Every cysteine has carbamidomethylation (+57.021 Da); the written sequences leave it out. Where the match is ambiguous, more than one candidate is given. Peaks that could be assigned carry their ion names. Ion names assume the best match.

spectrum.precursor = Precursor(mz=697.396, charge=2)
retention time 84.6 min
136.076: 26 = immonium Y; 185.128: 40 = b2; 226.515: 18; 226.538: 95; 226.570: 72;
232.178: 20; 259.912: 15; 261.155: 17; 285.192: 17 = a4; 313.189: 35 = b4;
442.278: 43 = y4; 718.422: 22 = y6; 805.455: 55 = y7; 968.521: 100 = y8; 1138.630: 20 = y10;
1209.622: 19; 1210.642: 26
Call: IAAGIYSYLPLGR (prob. 99%)
Mods: none
Bond coverage: 7 of 12
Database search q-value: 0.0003
Order taken from the database: I1-A2, Y8-L9, P10-R13

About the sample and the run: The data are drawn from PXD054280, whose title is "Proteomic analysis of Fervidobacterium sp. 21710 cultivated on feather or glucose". The proteins had been digested by trypsin. Source instrument: Orbitrap Exploris 480.